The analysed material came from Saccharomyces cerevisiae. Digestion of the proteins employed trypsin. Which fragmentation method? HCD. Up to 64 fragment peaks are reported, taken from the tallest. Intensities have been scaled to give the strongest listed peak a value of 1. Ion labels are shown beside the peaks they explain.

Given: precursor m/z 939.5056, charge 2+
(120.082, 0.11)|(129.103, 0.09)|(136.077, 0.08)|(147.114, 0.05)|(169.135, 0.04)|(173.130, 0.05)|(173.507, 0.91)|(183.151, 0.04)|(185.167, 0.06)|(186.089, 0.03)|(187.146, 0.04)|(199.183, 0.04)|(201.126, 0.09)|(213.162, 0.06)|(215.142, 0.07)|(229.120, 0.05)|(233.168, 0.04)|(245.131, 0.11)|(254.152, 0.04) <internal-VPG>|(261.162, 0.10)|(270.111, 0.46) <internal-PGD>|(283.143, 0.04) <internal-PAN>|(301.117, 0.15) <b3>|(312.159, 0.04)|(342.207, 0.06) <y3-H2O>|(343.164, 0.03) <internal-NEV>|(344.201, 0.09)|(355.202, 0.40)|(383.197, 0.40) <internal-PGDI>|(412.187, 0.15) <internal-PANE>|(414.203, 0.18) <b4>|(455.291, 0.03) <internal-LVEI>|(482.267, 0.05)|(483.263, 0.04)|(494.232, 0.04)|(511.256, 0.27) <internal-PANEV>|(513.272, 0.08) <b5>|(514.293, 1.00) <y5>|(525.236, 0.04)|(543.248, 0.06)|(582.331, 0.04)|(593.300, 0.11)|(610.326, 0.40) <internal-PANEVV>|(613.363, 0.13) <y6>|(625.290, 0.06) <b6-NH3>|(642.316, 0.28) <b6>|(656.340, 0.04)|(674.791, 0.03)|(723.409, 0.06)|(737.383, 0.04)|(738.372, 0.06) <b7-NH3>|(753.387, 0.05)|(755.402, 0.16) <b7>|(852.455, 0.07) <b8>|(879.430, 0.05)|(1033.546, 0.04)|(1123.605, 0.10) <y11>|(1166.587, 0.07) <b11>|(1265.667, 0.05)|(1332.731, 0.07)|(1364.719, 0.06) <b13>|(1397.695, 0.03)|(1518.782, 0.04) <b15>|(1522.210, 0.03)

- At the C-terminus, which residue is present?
  Leucine or isoleucine, written L/I.

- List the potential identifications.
  - DGQLVEIPANEVVPGDIL [high, 99%]

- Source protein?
  Plasma membrane ATPase 1 (PMA1, P05030), residues 185 to 202.

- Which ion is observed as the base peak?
  That's y5 at m/z 514.293, in other words the last 5 residues (PGDIL), charge 1+.

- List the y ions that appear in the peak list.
  y5, y6 and y11.

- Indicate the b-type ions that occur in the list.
  b3, b4, b5, b6, b7, b8, b11, b13 and b15.